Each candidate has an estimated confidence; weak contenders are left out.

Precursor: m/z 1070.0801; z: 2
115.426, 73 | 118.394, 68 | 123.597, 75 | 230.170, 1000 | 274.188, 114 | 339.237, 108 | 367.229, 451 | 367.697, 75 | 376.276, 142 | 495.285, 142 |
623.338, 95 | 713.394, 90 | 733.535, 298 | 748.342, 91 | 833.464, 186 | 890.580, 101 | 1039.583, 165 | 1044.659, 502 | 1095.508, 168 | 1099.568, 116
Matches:
1) [+229.1629]-HQQGQGDDSSHK[+229.1629]K[+229.1629] (confidence 0.99)
Modifications: a TMT 6/10/11-plex tag on the N-terminus, a TMT 6/10/11-plex tag on K12 and a TMT 6/10/11-plex tag on K13 | Molecular formula: C81[13C]12H150N25[15N]3O29 | Theoretical neutral mass: 2138.1437 Da | Matched intensity: 72% | Backbone bonds with an ion: 6 of 12 | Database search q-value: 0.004 | Source protein: Dual specificity tyrosine-phosphorylation-regulated kinase 1A (DYRK1A, Q13627) | Residues: 119-131 | Measured neutral mass: 2138.146 Da | Stretches of unproven order: G4-D8, S9-H11
Peaks accounted for:
| m/z | ion |
|---|---|
| 376.276 | y1 +K[+229.1629] |
| 733.535 | y2 +K[+229.1629] |
| 1044.659 | y5 +SSH |
| 367.229 | b1 +[+229.1629]-H |
| 495.285 | b2 +Q |
| 623.338 | b3 +Q |
| 1095.508 | b8 |
| 339.237 | a1 |
| 230.170 | tag ion |

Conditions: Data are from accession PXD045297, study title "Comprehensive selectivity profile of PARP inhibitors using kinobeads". The material is from Homo sapiens. Conditions of this sample: material: lysate mix of HEK293, K-562, HepG2 cells and placenta; method: kinobeads pull-down, TMT labelled. Proteolysis was carried out with trypsin.